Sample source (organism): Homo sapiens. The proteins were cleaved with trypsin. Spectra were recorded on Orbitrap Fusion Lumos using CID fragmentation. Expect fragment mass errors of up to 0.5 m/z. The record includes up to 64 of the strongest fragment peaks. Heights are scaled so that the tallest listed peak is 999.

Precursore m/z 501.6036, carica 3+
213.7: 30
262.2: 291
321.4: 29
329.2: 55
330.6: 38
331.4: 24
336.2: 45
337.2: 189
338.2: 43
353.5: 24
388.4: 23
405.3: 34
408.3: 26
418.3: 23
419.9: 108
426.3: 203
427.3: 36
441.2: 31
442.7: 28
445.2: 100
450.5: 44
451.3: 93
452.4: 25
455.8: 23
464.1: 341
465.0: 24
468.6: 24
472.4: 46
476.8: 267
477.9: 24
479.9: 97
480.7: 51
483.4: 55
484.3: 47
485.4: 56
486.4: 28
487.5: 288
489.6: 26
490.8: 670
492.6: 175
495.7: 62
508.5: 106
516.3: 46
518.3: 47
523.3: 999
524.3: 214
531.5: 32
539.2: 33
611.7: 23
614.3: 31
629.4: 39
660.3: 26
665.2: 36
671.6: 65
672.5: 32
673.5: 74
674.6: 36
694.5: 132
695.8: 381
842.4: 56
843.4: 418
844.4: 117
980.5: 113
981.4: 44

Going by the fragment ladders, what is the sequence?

Converting the precursor at m/z 501.6036 (3+) to neutral mass gives 1501.789 Da.

Starting from water plus a proton (19.018), the y series reads from the C-terminus:
y? 329.2: +310.2 = perhaps F + Y, or M(+15.99) + Y (order unknown)
y? 426.3: +97.1 = P
y? 523.3: +97.0 = P
y? 660.3: +137.0 = H
MH+ minus the last y ion: 842.5 = unidentified residues

b ions in order from the N-terminus, measured from a proton (1.007):
b1 418.3: +417.3 = L/I with the terminal +304.21
b2 531.5: +113.2 = L/I
b3 694.5: +163.0 = Y
b4 843.4: +148.9 = C(+45.99)
b5 980.5: +137.1 = H

That gives [TMTpro]-LLYC[Methylthio]HPP[gap 310.2]; these steps do not settle the rest. L = Leu or Ile.

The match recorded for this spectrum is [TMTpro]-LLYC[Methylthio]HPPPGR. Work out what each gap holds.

PGR accounts for the 310.2 gap (calc. 310.175).
Total: 1501.786 Da calculated, 1501.789 Da from the precursor.

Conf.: 0.99
Ion assignments:
y3	329.2
y4	426.3
y5	523.3
y5^2	262.2
y6	660.3
y7^2	405.3
b1	418.3
b2	531.5
b3	694.5
b4	843.4
b5	980.5
b5^2	490.8
y4-H2O	408.3
y4+i	427.3
y5+i	524.3
b4+i	844.4
b5+i	981.4